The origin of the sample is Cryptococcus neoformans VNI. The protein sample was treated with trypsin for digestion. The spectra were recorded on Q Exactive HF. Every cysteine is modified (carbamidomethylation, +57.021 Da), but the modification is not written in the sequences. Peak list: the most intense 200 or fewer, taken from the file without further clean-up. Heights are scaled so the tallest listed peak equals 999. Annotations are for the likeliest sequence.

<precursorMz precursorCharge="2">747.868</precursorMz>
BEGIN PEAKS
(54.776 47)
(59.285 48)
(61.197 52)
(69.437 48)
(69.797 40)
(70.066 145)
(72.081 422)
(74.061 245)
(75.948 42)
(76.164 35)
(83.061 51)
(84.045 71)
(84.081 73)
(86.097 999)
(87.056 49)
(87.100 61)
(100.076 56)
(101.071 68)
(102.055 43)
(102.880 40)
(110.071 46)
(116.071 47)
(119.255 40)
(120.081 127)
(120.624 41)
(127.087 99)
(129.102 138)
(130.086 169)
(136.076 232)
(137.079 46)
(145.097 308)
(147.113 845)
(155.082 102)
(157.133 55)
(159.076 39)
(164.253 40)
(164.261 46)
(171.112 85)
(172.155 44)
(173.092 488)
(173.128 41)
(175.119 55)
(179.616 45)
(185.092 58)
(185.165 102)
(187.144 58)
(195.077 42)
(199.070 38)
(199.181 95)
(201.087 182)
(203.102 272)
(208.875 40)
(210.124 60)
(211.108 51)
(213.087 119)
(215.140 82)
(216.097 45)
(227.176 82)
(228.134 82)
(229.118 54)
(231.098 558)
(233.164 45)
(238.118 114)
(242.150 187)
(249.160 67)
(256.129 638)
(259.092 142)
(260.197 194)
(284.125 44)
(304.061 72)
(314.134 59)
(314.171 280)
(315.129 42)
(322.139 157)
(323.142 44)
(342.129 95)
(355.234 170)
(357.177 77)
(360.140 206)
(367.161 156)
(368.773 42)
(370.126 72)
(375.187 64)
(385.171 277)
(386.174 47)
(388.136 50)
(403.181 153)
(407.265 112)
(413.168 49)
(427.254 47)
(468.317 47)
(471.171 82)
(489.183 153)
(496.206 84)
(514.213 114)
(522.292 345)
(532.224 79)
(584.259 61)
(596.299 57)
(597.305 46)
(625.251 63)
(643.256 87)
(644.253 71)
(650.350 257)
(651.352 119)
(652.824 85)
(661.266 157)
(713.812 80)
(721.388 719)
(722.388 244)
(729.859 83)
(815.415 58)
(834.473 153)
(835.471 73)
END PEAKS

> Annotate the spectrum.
{"147.113": "y1+ +K", "260.197": "y2+ +I", "407.265": "y3+ +F", "522.292": "y4+ +D", "650.350": "y5+ +Q", "721.388": "y6+ +A", "834.473": "y7+ +I", "173.092": "b2+ +AT", "403.181": "b4+ +TE", "532.224": "b5+ +E", "661.266": "b6+ +E", "129.102": "y1-H2O+", "130.086": "y1-NH3+", "652.824": "y11-H2O++", "155.082": "b2-H2O+", "256.129": "b3-H2O+", "385.171": "b4-H2O+", "514.213": "b5-H2O+", "643.256": "b6-H2O+", "145.097": "a2+", "375.187": "a4+", "185.092": "internal TT-H2O", "203.102": "internal TT", "213.087": "internal TE-H2O", "231.098": "internal TE", "259.092": "internal EE", "314.171": "internal EIA", "315.129": "internal AQD", "342.129": "internal TEE-H2O", "360.140": "internal TEE", "370.126": "internal EEE-H2O", "388.136": "internal EEE", "489.183": "internal TEEE", "74.061": "T immonium", "84.045": "E-H2O immonium", "84.081": "K-NH3 immonium", "86.097": "L/I immonium", "101.071": "Q immonium", "102.055": "E immonium", "120.081": "F immonium", "87.100": "L/I immonium isotope", "386.174": "b4-H2O+ isotope", "651.352": "y5+ isotope", "722.388": "y6+ isotope", "835.471": "y7+ isotope"}

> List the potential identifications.
ATTEEEIAQDFIK, probability 99%